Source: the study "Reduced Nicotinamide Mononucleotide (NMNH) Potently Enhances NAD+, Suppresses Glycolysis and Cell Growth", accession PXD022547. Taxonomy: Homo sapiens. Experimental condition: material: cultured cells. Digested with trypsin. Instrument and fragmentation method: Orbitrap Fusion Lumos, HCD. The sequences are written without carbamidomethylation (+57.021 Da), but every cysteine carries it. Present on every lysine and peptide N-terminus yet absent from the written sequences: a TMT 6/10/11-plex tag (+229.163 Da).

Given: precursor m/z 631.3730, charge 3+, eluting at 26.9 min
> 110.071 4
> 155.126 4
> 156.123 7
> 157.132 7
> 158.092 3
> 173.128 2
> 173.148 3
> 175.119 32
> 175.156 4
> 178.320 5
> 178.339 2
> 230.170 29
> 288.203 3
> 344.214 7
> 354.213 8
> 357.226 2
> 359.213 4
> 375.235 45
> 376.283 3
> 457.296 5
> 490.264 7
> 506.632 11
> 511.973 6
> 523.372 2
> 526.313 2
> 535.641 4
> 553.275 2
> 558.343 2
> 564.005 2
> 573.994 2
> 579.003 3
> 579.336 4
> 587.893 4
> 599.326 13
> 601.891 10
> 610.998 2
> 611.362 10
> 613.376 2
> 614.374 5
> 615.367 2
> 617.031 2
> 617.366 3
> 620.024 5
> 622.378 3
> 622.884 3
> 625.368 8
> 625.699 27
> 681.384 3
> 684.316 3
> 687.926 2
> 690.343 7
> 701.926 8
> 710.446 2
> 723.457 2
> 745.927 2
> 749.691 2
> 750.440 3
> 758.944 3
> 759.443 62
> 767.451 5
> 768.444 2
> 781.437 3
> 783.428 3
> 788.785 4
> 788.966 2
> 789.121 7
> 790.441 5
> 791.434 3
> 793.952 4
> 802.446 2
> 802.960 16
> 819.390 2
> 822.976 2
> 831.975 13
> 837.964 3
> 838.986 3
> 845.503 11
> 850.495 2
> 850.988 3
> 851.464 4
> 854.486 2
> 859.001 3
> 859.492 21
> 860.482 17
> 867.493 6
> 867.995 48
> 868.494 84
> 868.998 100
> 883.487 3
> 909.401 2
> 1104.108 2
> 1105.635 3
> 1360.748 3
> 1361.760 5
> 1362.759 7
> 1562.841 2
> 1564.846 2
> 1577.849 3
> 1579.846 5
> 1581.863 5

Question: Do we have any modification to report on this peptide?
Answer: No, none to report.

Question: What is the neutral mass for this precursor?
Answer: 1891.097 Da, i.e. (m/z − 1.00728) × 3.

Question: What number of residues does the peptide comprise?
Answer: 10 residues long.

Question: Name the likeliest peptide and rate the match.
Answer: EKKEAEDSLR, probability 0.99

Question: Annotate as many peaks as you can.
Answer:
759.44	b7^2
375.24	y3
175.12	y1
230.17	tag ion
625.70	precursor-17^3
802.96	b8^2
601.89	b4^2
701.93	b6^2
625.37	precursor-18^3
690.34	y6
490.26	y4
511.97	y9^3
767.45	y9^2
793.95	b8-18^2
359.21	b1
750.44	b7-18^2
158.09	y1-17
758.94	y9-17^2
288.20	y2
850.99	b9-17^2
819.39	y7
850.50	b9-18^2
357.23	y3-18
558.34	KEA internal